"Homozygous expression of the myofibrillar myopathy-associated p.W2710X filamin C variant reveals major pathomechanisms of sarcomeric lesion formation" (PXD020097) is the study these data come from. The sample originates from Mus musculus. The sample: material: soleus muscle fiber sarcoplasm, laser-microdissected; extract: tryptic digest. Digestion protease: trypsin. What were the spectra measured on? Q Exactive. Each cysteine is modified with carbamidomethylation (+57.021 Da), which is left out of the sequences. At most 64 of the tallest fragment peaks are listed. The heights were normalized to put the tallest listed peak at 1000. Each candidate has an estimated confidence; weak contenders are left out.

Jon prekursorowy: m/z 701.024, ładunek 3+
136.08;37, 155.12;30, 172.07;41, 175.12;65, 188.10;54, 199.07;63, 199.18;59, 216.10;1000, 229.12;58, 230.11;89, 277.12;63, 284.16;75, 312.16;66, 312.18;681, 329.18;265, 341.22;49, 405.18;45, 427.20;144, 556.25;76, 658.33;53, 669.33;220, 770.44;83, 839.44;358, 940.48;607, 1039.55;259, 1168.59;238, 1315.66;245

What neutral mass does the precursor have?
First m/z − 1.00728, then × 3: 2100.050 Da.

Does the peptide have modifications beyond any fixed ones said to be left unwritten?
No modification to report.

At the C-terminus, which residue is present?
Arginine (R).

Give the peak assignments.
y_1 +R (175.12); y_2 +H (312.18); y_3 +D (427.20); y_4 +E (556.25); y_5 +L (669.33); y_7 +GL (839.44); y_8 +T (940.48); y_9 +V (1039.55); y_10 +E (1168.59); y_11 +F (1315.66); b_2 +TN (216.10); b_3 +I (329.18); b_6 +IDT (658.33); b_2-NH3 (199.07); b_3-NH3 (312.16); a_2 (188.10); int ID (229.12); int TQ (230.11); int FE (277.12); int NII (341.22); int QFE (405.18)

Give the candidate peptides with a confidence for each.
{"TNIIDTQFEVTGLLEDHR": 0.99}

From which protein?
Titin (Ttn, A2ASS6), residues 24280 to 24297.

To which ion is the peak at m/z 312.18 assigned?
The peak at m/z 312.18 is y_2: the last 2 residues (HR), charge 1+.